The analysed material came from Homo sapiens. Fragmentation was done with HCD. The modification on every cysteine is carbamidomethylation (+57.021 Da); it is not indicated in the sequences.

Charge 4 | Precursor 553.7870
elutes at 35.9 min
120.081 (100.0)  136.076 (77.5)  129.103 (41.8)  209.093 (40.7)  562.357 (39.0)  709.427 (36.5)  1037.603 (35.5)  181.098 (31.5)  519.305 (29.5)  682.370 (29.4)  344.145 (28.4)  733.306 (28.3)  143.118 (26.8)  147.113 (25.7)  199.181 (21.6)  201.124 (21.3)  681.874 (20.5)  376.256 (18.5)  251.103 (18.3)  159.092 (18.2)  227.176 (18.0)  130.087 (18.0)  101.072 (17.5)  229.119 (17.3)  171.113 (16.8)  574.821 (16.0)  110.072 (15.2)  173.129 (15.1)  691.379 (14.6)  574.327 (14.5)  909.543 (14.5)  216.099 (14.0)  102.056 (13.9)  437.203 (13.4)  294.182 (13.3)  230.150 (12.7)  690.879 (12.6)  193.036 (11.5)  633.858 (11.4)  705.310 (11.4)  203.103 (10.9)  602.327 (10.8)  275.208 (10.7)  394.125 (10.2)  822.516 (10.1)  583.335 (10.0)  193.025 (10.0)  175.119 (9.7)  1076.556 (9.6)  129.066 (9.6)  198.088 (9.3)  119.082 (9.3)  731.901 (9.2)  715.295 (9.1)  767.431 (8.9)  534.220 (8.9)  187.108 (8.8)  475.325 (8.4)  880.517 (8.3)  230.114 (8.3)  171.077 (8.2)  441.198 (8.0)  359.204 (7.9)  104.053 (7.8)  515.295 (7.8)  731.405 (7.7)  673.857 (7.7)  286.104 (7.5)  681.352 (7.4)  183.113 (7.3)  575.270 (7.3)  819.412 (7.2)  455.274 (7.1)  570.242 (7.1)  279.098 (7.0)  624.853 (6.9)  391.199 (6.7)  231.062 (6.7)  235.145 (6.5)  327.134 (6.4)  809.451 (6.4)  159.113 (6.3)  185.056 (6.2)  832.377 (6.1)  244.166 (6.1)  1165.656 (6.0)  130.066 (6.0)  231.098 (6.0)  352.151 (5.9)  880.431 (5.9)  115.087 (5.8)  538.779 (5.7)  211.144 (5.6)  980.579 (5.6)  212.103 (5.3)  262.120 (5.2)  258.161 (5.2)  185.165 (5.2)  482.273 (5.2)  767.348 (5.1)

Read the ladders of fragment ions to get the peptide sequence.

The precursor has m/z 553.7870 and charge 4+, which gives a neutral mass of 2211.119 Da.

In the y series, reading runs from the C-terminus and begins at water plus a proton (19.018):
y1 147.113: +128.095 = K
y2 275.208: +128.095 = K
y3 376.256: +101.048 = T
y4 475.325: +99.069 = V
y5 562.357: +87.032 = S
y6 709.427: +147.070 = F
y7 822.516: +113.089 = L/I
y8 909.543: +87.027 = S
y9 980.579: +71.036 = A
y10 1037.603: +57.024 = G
y11 1165.656: +128.053 = Q
Spacing between the final y ion and MH+: 1046.47 = a gap (residues unknown)

The b series goes from the N-terminus, and its starting value is a proton (1.007):
b? 570.242: +569.235 = a gap (residues unknown)
b? 733.306: +163.064 = Y
b? 832.377: +99.071 = V

b 832.377 plus y 1165.656 differs from the neutral mass plus two protons by 215.10 = a gap, perhaps N + T, or Q + S

From these steps alone: [gap 569.235]YV[gap 215.10]QGASLFSVTKK. Read L as L or I.

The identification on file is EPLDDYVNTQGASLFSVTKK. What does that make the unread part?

569.235 = EPLDD (calculated 569.233)
215.10 = NT (calculated 215.091)
Peptide mass: 2211.106 Da (calculated).

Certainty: 99%
Fragment annotation:
101.072 → Imm-Q
102.056 → a(1)
120.081 → Imm-F
129.066 → int(GA)
129.103 → y(1)-H2O
130.087 → y(1)-NH3
136.076 → Imm-Y
147.113 → y(1)
159.113 → y(4) 3+
173.129 → int(SL-CO)
183.113 → int(SL-H2O)
187.108 → int(SV)
198.088 → int(NT-H2O)
201.124 → int(SL)
209.093 → b(2)-H2O
211.144 → int(PL)
212.103 → int(TQ-H2O)
216.099 → int(NT)
229.119 → int(LD)
230.114 → int(TQ)
230.150 → int(TK)
231.062 → int(DD)
251.103 → int(DY-CO)
275.208 → y(2)
279.098 → int(DY)
344.145 → int(LDD)
376.256 → y(3)
394.125 → int(DDY)
437.203 → b(4)-H2O
441.198 → int(PLDD)
455.274 → y(8) 2+
475.325 → y(4)
519.305 → y(10) 2+
562.357 → y(5)
570.242 → b(5)
574.327 → y(11)-H2O 2+
574.821 → y(11)-NH3 2+
583.335 → y(11) 2+
624.853 → y(12)-H2O 2+
633.858 → y(12) 2+
681.874 → y(13)-H2O 2+
682.370 → y(13)-NH3 2+
690.879 → y(13) 2+
691.379 → y(13) 2+ isotope
705.310 → a(6)
709.427 → y(6)
715.295 → b(6)-H2O
731.405 → y(14)-H2O 2+
731.901 → y(14)-NH3 2+
733.306 → b(6)
822.516 → y(7)
832.377 → b(7)
909.543 → y(8)
980.579 → y(9)
1037.603 → y(10)
1165.656 → y(11)